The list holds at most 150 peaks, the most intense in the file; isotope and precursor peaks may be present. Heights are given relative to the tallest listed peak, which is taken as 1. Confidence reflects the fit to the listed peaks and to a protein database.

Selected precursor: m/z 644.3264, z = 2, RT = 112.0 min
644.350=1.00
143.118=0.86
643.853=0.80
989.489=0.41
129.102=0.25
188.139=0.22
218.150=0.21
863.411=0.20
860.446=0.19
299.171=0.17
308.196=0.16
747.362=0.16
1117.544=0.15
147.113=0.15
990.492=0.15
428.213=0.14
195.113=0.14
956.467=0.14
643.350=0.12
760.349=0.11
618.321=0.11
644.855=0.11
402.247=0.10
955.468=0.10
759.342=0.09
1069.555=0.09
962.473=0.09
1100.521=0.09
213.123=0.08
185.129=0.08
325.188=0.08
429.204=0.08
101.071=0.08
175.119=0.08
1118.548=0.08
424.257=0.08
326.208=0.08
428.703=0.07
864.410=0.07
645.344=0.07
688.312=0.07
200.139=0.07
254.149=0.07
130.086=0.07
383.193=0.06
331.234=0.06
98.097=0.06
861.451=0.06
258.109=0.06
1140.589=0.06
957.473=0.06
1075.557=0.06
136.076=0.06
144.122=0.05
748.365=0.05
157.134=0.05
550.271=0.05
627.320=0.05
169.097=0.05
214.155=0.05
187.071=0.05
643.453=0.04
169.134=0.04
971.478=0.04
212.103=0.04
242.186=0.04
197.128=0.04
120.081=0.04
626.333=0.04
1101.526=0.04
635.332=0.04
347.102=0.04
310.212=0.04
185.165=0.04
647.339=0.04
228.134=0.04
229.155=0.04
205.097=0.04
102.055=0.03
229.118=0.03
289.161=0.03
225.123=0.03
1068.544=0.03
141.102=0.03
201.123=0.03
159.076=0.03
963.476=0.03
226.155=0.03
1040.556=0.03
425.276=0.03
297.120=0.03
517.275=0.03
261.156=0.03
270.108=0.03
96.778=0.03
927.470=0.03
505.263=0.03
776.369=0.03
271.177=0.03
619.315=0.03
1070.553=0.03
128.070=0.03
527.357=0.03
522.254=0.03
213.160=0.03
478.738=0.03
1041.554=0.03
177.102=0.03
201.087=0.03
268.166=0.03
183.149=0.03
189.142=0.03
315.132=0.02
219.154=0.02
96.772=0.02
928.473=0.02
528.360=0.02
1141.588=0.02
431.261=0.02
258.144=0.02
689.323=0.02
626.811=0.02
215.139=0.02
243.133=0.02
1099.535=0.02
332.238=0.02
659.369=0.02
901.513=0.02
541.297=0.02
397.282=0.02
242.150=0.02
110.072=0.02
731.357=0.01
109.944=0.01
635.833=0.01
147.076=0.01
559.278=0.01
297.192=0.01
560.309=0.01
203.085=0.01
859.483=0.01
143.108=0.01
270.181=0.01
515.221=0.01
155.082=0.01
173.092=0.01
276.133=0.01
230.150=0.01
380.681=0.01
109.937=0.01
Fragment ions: [(143.12, "a1"), (989.49, "y8"), (860.45, "y7"), (299.17, "b2"), (747.36, "y6"), (1117.54, "y9"), (990.49, "y8+i"), (428.21, "b3"), (618.32, "y5"), (402.25, "y3"), (1100.52, "y9-NH3"), (101.07, "Imm-Q"), (175.12, "y1"), (1118.55, "y9+i"), (861.45, "y7+i"), (144.12, "a1+i"), (748.37, "y6+i"), (550.27, "y9-H2O²⁺"), (971.48, "y8-H2O"), (1101.53, "y9-NH3+i"), (102.06, "Imm-E"), (289.16, "y2"), (517.28, "y4"), (271.18, "a2"), (1099.54, "y9-H2O"), (541.30, "b4"), (559.28, "y9²⁺")]
Ranked matches: {"(cam)-IQELETDLNR": 0.85}
Molecular formula: C53H90N16O21
Bonds covered: 9 of 9
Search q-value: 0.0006
Observed mass: 1286.638 Da
Order not shown by the fragments: none

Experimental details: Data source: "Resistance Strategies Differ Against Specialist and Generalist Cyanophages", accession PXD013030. Protease used: trypsin. Fragment spectra were generated by HCD and measured on Q Exactive.